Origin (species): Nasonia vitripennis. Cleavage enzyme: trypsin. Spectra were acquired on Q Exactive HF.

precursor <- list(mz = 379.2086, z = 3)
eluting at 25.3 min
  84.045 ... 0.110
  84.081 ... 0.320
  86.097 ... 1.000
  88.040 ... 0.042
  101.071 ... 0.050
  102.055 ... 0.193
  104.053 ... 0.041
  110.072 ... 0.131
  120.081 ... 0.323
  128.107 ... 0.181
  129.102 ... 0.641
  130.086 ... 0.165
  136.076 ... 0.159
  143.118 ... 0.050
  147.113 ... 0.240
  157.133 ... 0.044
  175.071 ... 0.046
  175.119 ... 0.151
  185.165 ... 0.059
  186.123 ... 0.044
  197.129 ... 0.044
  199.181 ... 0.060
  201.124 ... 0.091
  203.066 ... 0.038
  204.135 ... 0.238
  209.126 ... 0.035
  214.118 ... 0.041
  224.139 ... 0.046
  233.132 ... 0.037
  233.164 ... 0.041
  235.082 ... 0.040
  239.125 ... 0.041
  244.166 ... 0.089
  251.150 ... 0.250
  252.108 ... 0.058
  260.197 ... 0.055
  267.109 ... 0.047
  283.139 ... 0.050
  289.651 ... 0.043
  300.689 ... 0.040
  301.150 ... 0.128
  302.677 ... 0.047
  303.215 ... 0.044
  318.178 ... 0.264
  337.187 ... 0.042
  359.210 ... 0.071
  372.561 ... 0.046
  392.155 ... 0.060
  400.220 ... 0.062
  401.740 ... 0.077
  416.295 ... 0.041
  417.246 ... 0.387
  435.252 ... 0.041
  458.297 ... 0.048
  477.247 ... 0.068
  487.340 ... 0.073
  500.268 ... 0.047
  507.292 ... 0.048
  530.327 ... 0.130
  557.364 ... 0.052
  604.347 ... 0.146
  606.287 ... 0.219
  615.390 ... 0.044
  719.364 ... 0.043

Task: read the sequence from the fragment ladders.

Precursor m/z = 379.2086, charge = 3+, neutral mass = 1134.604 Da.

Beginning at water plus a proton (19.018), read the y ions from the C-terminus:
y1 147.113: +128.095 = K
y2 204.135: +57.022 = G
y3 318.178: +114.043 = N
y4 417.246: +99.068 = V
y5 530.327: +113.081 = L/I
MH+ - last y ion: 605.28 = an unresolved gap

b ladder, read from the N-terminal end, beginning with a proton (1.007):
b2 251.150: +250.143 = a gap, perhaps H + L/I
b4 477.247: +226.097 = a gap, perhaps E + P
b5 606.287: +129.040 = E
b6 719.364: +113.077 = L/I

These steps get as far as {250.143}{226.097}ELVNGK, leaving the gaps open. Any L could be I.

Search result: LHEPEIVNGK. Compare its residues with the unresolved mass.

- LH: calculated 250.143, observed 250.143
- EP: calculated 226.095, observed 226.097
Calculated mass 1134.603 Da; observed 1134.604 Da.

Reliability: 99%
Peaks accounted for: 86.10 [Imm-L/I], 129.10 [y(1)-H2O], 417.25 [y(4)], 84.08 [Imm-K-NH3], 318.18 [y(3)], 251.15 [b(2)], 147.11 [y(1)], 204.14 [y(2)], 606.29 [b(5)], 102.06 [Imm-E], 130.09 [y(1)-NH3], 110.07 [Imm-H], 530.33 [y(5)], 301.15 [y(3)-NH3], 84.05 [Imm-E-H2O], 477.25 [b(4)], 400.22 [y(4)-NH3], 267.11 [internal HE], 186.12 [y(2)-H2O], 719.36 [b(6)], 214.12 [internal VN], 239.13 [b(4)^2+], 209.13 [y(4)^2+]